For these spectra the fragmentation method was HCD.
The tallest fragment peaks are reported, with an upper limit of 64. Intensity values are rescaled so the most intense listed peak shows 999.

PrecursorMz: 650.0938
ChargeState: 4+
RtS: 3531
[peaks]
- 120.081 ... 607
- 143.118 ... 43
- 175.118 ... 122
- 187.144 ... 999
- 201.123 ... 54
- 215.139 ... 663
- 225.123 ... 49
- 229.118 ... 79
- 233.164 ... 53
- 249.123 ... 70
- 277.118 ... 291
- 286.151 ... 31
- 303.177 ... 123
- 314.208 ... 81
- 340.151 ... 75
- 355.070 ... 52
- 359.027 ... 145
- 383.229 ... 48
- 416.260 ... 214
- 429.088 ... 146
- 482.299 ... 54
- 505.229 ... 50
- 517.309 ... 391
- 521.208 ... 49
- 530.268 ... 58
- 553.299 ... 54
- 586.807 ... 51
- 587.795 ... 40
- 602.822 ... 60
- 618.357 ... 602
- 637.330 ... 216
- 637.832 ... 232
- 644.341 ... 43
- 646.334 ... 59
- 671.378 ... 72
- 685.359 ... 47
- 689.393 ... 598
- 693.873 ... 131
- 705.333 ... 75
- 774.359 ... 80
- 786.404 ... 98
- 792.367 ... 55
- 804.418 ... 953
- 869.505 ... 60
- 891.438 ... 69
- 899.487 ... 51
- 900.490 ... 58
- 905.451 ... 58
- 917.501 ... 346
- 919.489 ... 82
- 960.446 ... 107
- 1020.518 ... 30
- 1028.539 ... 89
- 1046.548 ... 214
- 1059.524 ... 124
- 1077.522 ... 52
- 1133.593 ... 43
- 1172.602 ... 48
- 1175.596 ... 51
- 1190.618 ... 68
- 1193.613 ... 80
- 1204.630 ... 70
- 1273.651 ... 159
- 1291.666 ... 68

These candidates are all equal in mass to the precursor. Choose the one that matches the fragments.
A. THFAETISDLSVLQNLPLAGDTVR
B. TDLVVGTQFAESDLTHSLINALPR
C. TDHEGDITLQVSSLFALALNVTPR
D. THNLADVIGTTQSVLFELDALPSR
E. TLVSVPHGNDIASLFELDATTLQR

The answer is TLVSVPHGNDIASLFELDATTLQR, option E. Matched fragment ions of the b and y series: 3 for A, 1 for B, 1 for C, 2 for D and 18 for E.

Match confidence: 0.99
Identified fragments:
y1 +R: 175.118
y2 +Q: 303.177
y3 +L: 416.260
y4 +T: 517.309
y5 +T: 618.357
y6 +A: 689.393
y7 +D: 804.418
y8 +L: 917.501
y9 +E: 1046.548
y10 +F: 1193.613
b2 +TL: 215.139
b3 +V: 314.208
b10: 1020.518
b11 +I: 1133.593
b12 +A: 1204.630
b12++: 602.822
b13 +S: 1291.666
b13++: 646.334
y2-NH3: 286.151
y6-H2O: 671.378
y7-H2O: 786.404
y8-H2O: 899.487
y9-H2O: 1028.539
y10-H2O: 1175.596
b4-H2O: 383.229
b5-H2O: 482.299
b13-H2O: 1273.651
b13-H2O++: 637.330
b14-H2O++: 693.873
a2: 187.144
internal-SL: 201.123
internal-DI: 229.118
internal-FE-CO: 249.123
internal-FE: 277.118
internal-FELD: 505.229
internal-PHGND: 521.208
imm(F): 120.081
b13-H2O++ isotope: 637.832
y8-H2O isotope: 900.490